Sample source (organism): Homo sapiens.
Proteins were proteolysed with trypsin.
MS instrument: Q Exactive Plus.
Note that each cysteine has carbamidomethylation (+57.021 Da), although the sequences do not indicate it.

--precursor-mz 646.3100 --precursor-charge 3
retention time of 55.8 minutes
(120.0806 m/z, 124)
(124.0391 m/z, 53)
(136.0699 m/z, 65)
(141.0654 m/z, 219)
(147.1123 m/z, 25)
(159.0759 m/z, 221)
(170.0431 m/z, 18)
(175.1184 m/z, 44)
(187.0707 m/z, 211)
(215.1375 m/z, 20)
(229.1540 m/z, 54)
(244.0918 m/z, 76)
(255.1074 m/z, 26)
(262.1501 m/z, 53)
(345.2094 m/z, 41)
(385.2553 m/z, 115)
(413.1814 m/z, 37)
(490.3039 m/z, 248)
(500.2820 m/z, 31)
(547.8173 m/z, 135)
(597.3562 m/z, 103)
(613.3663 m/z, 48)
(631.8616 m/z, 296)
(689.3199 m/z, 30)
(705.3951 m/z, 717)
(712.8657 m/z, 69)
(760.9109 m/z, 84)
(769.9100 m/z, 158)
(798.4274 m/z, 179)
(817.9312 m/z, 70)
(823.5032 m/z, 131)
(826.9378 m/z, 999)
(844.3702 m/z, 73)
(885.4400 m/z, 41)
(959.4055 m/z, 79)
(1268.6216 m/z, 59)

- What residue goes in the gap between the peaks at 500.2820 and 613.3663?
  gap=113.0843; residue=leucine or isoleucine (L/I); residue mass=113.0841

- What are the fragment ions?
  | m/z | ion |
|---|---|
| 229.1540 | y2 +PI |
| 385.2553 | y3 +R |
| 500.2820 | y4 +D |
| 613.3663 | y5 +I |
| 823.5032 | y7 +PI |
| 490.3039 | y8^2 +R |
| 547.8173 | y9^2 +D |
| 597.3562 | y10^2 +V |
| 187.0707 | b2 +GE |
| 244.0918 | b3 +G |
| 631.8616 | y11-H3PO4^2 |
| 705.3951 | y12-H3PO4^2 |
| 769.9100 | y13-H3PO4^2 |
| 798.4274 | y14-H3PO4^2 |
| 826.9378 | y15-H3PO4^2 |
| 159.0759 | a2 |
| 120.0806 | imm F |

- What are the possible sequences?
  GEGGEFS[Phospho]VDRPIIDRPI (prob. 99%)

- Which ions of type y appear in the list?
  y2, y3, y4, y5, y7, y8, y9 and y10.

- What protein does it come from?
  SERPINE1 mRNA-binding protein 1 (SERBP1, Q8NC51), residues 146 to 162.

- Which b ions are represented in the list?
  b2 and b3.